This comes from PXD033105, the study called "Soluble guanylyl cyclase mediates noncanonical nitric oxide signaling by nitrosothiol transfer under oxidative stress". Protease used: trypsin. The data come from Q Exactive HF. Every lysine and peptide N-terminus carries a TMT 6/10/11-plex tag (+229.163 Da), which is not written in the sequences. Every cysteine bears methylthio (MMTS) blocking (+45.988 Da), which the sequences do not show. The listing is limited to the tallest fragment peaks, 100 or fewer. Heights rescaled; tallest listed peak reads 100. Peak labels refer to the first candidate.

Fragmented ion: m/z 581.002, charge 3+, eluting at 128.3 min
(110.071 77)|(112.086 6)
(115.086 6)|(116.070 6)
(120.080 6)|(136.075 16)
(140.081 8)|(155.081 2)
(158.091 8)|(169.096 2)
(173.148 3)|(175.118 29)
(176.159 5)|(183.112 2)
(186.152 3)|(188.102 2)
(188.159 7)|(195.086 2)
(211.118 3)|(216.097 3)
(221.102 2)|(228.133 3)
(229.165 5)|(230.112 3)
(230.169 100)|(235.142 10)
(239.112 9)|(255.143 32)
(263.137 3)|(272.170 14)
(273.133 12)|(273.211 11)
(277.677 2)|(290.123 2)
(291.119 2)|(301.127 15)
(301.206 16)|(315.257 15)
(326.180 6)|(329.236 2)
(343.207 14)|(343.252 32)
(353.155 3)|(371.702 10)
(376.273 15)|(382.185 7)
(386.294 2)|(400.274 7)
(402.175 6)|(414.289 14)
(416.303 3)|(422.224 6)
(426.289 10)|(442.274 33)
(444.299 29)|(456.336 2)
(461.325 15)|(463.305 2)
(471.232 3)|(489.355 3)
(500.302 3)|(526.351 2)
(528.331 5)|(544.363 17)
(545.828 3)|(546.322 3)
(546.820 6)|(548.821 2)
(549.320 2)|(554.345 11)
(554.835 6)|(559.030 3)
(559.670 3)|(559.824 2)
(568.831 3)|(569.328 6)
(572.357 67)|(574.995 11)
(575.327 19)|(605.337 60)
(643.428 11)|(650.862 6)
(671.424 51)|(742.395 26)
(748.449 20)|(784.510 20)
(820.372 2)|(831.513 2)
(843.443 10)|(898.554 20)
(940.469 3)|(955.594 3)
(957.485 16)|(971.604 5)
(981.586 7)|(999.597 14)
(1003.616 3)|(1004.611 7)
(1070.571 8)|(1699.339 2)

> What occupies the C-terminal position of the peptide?
Arginine, symbol R.

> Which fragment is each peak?
230.169 = intact tag, 110.071 = immonium H, 572.357 = b3, 605.337 = y5, 671.424 = b4, 442.274 = y4, 255.143 = y2-17, 343.252 = b1, 175.118 = y1, 444.299 = b2, 742.395 = y6, 784.510 = b5, 898.554 = b6, 575.327 = prec-17^3, 544.363 = a3, 957.485 = y8, 136.075 = immonium Y, 301.127 = internal HY, 315.257 = a1, 272.170 = y2, 343.207 = y3, 999.597 = b7, 273.133 = internal HY-28, 554.345 = b3-18, 574.995 = prec-18^3, 643.428 = a4, 843.443 = y7, 371.702 = y6^2, 235.142 = internal YV-28, 426.289 = b2-18, 239.112 = internal TH, 158.091 = y1-17, 1070.571 = y9, 981.586 = b7-18, 422.224 = y7^2, 326.180 = y3-17, 402.175 = internal THY, 112.086 = immonium R-17, 971.604 = a7, 230.112 = internal TQ, 211.118 = internal TH-28, 353.155 = internal NTH, 263.137 = internal YV, 568.831 = b8^2, 216.097 = internal NT, 471.232 = internal HYVA, 228.133 = internal QV, 416.303 = a2, 221.102 = internal TH-18, 559.824 = b8-18^2, 169.096 = internal AP, 188.102 = internal NT-28

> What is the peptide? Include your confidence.
LTQVLNTHYVAPR
Reliability: very strong, 99%

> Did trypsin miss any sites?
None were missed.

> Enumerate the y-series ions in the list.
y1, y2, y3, y4, y5, y6, y7, y8 and y9.

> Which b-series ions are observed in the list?
b1, b2, b3, b4, b5, b6, b7 and b8.